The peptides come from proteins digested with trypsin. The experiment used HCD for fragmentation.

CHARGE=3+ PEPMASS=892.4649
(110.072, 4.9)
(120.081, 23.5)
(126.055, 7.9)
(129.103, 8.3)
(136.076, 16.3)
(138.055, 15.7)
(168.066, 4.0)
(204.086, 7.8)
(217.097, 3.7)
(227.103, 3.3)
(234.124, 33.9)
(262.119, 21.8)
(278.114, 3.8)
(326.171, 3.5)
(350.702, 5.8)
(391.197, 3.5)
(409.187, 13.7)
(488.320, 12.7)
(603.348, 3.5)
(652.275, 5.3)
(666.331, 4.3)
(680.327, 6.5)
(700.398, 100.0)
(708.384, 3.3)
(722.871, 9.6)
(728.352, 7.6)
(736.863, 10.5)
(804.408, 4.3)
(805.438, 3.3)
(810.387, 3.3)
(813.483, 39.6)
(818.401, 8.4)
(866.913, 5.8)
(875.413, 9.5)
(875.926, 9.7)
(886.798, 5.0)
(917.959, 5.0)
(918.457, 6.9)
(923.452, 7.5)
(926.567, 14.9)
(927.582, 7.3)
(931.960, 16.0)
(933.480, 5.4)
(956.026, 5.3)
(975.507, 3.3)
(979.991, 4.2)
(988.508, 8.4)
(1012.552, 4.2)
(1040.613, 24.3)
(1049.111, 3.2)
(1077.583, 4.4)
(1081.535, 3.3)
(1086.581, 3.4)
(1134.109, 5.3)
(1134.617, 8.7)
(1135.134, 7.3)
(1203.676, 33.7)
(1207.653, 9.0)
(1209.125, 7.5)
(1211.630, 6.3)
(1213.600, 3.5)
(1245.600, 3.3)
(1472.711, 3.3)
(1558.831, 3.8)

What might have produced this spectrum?
* NFFNELSHKGNAIYNLLPDIISR (highly likely, 90%)

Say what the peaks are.
mz,ion
110.07,Imm-H
120.08,Imm-F
136.08,Imm-Y
234.12,a2
262.12,b2
278.11,internal YN
326.17,internal LPD
350.70,y6^2+
391.20,internal IYN
409.19,b3
488.32,y4
603.35,y5
652.28,b5
680.33,b12^2+
700.40,y6
728.35,b13-17^2+
736.86,b13^2+
805.44,y21^3+
813.48,y7
818.40,b14^2+
866.91,b15-17^2+
875.41,b15^2+
886.80,p-17^3+
923.45,b16-17^2+
926.57,y8
931.96,b16^2+
956.03,y17^2+
979.99,b17-17^2+
988.51,b17^2+
1012.55,y18^2+
1040.61,y9
1134.11,y20^2+
1134.62,y20^2+ iso1
1203.68,y10
1207.65,y21^2+
1472.71,b13